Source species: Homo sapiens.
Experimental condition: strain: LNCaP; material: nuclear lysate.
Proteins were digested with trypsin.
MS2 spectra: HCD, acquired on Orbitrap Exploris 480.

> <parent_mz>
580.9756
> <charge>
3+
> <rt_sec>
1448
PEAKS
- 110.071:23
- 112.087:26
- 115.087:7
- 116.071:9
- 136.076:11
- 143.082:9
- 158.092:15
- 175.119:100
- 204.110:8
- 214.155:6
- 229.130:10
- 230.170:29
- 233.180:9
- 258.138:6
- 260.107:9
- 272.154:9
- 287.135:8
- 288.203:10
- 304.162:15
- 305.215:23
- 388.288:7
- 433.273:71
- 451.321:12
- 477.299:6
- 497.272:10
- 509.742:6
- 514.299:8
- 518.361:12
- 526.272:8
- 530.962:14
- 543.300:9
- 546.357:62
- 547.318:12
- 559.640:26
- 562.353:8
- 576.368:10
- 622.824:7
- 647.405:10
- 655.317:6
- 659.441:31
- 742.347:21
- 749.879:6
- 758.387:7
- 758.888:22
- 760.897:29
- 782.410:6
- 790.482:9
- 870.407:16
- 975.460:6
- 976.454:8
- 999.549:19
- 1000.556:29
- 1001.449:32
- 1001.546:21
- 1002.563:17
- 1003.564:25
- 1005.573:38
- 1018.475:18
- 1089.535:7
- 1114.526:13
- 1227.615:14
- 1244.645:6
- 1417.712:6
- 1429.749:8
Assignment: (tmtpro)-QLIMQSEM(ox)RER [moderate]; alternatively (tmtpro)-QLIM(ox)QSEMRER [very low]
Organism: Homo sapiens
Neutral mass: 1739.905 Da
Marked peaks for the first candidate:
- immonium R-NH3, 112.087
- y1-NH3, 158.092
- y1, 175.119
- y2-NH3, 287.135
- y2, 304.162
- tag ion, 305.215
- b1, 433.273
- a2, 518.361
- y4-CH4SO, 543.300
- b2, 546.357
- p-CH4SO+++, 559.640
- b3, 659.441
- b4, 790.482
- b6, 1005.573
- y8-CH4SO, 1018.475
- y10-CH4SO, 1244.645